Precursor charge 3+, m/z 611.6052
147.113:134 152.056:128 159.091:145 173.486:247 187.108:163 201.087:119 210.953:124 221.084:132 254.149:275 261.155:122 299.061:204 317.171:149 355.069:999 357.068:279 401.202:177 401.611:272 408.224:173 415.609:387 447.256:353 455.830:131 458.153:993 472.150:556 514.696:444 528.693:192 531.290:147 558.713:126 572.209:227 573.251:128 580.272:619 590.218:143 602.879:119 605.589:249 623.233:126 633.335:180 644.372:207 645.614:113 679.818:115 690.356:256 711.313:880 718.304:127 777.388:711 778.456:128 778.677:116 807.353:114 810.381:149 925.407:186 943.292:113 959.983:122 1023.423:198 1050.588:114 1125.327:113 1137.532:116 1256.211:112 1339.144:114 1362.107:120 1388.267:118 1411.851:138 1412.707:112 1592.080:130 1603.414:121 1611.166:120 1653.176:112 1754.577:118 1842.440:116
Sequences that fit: {"GTLEYGDATDVMGDFNK": "99%"}
Modified residues: none | Elemental formula: C78H117N19O30S | Monoisotopic mass: 1831.7934 Da | Precursor mass error: +0.2 ppm | Matched intensity: 22% | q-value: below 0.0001 | Measured neutral mass: 1831.794 Da | Stretches of unproven order: G1-E4, Y5-A8, G13-D14
Fragment matches: 147.113 -> y1+ | 254.149 -> b3-H2O+ | 261.155 -> y2+ | 401.202 -> b4+ | 408.224 -> y3+ | 580.272 -> y5+ | 711.313 -> y6+ | 718.304 -> b7-H2O+ | 807.353 -> b8+ | 810.381 -> y7+ | 925.407 -> y8+ | 1023.423 -> b10+

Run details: The sample was obtained from Chlamydomonas reinhardtii. Conditions of this sample: material: soluble secretome of mating gametes; extract: SDS-PAGE gel slice, tryptic digest. The peptides come from proteins digested with trypsin. Note that the instrument was Orbitrap Fusion.